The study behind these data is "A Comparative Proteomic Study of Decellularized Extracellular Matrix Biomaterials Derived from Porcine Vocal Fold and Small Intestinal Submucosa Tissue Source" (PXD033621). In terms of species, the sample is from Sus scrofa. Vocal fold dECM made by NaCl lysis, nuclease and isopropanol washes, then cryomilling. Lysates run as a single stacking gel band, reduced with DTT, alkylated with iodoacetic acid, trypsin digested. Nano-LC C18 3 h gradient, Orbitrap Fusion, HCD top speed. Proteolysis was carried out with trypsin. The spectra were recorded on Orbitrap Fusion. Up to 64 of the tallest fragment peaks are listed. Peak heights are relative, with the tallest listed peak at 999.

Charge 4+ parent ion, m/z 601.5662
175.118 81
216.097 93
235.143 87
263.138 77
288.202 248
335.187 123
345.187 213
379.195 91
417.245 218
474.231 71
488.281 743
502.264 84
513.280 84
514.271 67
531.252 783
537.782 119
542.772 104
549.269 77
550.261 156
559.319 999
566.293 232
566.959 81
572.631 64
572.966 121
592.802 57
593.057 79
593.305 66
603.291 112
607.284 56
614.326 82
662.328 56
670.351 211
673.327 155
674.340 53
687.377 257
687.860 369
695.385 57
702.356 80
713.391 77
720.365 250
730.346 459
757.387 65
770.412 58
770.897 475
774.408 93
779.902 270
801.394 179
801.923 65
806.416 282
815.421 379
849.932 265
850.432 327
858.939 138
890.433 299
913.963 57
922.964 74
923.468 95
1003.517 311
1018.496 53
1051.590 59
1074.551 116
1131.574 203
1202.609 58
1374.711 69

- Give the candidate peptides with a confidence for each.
  1. YVIHTVGPIAHGEPSASQAAELR - 99%

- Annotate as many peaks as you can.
  y5 559.319; y4 488.281; b15-H2O²⁺ 770.897; b16²⁺ 815.421; b13²⁺ 687.860; b17-H2O²⁺+i 850.432; b16-H2O²⁺ 806.416; b15²⁺ 779.902; b17-H2O²⁺ 849.932; y6 687.377; y2 288.202; y3 417.245; y6-NH3 670.351; b17²⁺ 858.939; y6-H2O²⁺ 335.187; b18²⁺+i 923.468; y7 774.408; int. SQ 216.097; y7-NH3²⁺ 379.195; a2 235.143; b4 513.280; b5 614.326; y1 175.118; b2 263.138; b6 713.391; b18²⁺ 922.964; b13 1374.711; y7-NH3 757.387; b10 1051.590; b7 770.412; b6-H2O 695.385; b18-H2O²⁺ 913.963

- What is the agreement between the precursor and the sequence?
  Computed m/z 601.5658, giving +0.6 ppm error.

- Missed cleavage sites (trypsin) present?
  No, none.

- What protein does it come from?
  Mono-ADP ribosylhydrolase 1 (MACROD1, A0A8D1EX93), residues 219 to 241 (other genes whose proteins hold it: 3).

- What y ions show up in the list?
  y1, y2, y3, y4, y5, y6 and y7.